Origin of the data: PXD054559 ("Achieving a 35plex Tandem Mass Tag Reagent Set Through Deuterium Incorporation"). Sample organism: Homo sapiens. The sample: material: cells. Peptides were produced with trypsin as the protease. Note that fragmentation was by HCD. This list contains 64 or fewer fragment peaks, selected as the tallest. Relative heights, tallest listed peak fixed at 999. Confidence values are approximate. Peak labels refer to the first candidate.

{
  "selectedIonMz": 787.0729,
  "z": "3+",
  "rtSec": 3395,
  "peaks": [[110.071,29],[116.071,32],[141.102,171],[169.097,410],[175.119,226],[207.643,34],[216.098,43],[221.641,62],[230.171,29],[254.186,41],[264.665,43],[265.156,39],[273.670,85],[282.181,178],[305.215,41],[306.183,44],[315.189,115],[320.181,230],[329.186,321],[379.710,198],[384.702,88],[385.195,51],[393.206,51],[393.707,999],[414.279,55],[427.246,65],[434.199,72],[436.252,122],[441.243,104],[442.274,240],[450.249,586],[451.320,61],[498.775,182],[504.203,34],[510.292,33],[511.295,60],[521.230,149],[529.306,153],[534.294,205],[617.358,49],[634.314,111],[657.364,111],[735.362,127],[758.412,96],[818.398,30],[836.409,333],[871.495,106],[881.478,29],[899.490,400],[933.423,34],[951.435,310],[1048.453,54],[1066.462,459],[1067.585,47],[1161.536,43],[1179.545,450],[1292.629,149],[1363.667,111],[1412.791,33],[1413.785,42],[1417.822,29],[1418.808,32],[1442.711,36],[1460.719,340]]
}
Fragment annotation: {"y1+": 175.119, "y4+": 434.199, "y5+": 521.230, "y6+": 634.314, "y7+": 735.362, "y8+": 836.409, "y9+": 951.435, "y10+": 1066.462, "y11+": 1179.545, "y12+": 1292.629, "y13+": 1363.667, "y14+": 1460.719, "b1+": 442.274, "b1++": 221.641, "b2+": 529.306, "b2++": 265.156, "b3+": 657.364, "b3++": 329.186, "b4++": 393.707, "b5+": 899.490, "b5++": 450.249, "b6++": 498.775, "b7+": 1067.585, "b7++": 534.294, "y5-NH3+": 504.203, "y8-H2O+": 818.398, "y9-H2O+": 933.423, "y10-H2O+": 1048.453, "y11-H2O+": 1161.536, "y14-H2O+": 1442.711, "b2-H2O+": 511.295, "b3-H2O++": 320.181, "b4-H2O++": 384.702, "b4-NH3++": 385.195, "b5-H2O+": 881.478, "b5-H2O++": 441.243, "a1+": 414.279, "a5+": 871.495, "internal PA-CO": 141.102, "internal PA": 169.097, "internal SQ": 216.098, "internal LPA": 282.181, "internal PAILD": 510.292, "imm H": 110.071, "intact tag": 305.215}
Interpretation: (+304.21)-HSQELPAILDDTTLSGSDR 0.99
Modified residues: a TMTpro tag on the N-terminus | Error: -0.8 ppm | Explained intensity: 87% | Cleavages seen: 16 of 18 | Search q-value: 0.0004 | Protein: Condensin complex subunit 1 (NCAPD2, Q15021) | Measured neutral mass: 2358.197 Da